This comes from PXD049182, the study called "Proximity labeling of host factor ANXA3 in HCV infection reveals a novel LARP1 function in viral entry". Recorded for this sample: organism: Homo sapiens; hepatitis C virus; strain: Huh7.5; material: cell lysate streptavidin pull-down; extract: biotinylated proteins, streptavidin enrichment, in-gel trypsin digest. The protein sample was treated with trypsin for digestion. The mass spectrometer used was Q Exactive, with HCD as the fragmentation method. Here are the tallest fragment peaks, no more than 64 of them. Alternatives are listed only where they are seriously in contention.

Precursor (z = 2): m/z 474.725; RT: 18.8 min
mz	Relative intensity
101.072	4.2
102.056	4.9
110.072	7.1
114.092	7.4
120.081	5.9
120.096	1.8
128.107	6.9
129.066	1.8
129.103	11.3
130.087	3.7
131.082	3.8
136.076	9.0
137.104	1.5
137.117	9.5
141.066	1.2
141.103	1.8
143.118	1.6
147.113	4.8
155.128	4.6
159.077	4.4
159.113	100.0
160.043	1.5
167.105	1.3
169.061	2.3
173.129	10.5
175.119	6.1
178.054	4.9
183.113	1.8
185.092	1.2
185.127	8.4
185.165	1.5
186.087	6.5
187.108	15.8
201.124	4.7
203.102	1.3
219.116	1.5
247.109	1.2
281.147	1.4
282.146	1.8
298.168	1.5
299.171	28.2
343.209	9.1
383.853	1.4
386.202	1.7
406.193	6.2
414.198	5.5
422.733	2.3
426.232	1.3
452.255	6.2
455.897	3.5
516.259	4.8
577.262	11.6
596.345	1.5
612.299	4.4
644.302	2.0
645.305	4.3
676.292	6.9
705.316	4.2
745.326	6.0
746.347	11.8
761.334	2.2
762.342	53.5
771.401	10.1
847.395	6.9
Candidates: {"SVGQYDNR(+10)": "99%"}
Molecular formula: C32[13C]6H59N9[15N]4O15
Calculated mass: 947.4336 Da
Bond coverage: 6 of 7
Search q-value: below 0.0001
Measured neutral mass: 947.435 Da
Residues the ladder does not order: S1-V2
Peak labels:
ion	m/z
Q immonium	101.072
Y immonium	136.076
a2	159.113
y1	185.127
GQ internal	186.087
b2	187.108
y2-NH3	282.146
y2	299.171
y3	414.198
y4	577.262
y5	705.316
y6	762.342